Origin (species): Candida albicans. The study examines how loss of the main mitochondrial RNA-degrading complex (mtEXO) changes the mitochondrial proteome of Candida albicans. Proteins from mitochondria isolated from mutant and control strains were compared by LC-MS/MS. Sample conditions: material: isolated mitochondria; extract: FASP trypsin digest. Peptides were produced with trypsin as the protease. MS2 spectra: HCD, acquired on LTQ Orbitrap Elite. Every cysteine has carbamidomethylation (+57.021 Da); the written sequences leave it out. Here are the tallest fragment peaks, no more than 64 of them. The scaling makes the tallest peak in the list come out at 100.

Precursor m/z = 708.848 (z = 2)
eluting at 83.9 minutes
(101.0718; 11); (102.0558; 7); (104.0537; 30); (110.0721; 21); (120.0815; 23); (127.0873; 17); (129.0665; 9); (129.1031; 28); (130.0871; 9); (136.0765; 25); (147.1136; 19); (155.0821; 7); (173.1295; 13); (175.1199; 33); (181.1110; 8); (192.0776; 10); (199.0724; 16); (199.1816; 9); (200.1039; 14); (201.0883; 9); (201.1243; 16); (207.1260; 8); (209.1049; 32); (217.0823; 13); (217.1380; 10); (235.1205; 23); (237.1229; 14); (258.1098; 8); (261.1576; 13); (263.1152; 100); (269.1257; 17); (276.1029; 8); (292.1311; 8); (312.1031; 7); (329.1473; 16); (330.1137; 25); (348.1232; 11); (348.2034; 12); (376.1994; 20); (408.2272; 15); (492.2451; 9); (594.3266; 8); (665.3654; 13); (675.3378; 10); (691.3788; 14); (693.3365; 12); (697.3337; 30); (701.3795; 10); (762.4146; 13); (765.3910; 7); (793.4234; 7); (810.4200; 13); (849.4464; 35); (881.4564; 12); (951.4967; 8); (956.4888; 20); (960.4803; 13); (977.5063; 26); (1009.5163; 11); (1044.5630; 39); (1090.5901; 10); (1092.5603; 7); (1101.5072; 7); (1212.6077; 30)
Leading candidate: ESMIYQASVFNK [0.99]
Mods: none
Chemical formula: C63H97N15O20S
Cleavages seen: 9 of 11
Protein match: Alpha-MPP (MAS2, A0A1D8PN84)
Protein positions: 121-132
Species: Candida albicans
Precursor neutral mass: 1415.681 Da
Labelled peaks: imm M at 104.0537 | y1-H2O at 129.1031 | imm Y at 136.0765 | b3-H2O at 330.1137 | imm F at 120.0815 | y8 at 956.4888 | y1 at 147.1136 | b2-H2O at 199.0724 | y3 at 408.2272 | y2 at 261.1576 | y6 at 665.3654 | b2 at 217.0823 | b3 at 348.1232 | imm Q at 101.0718 | y1-NH3 at 130.0871 | y5 at 594.3266 | a1 at 102.0558 | y7 at 793.4234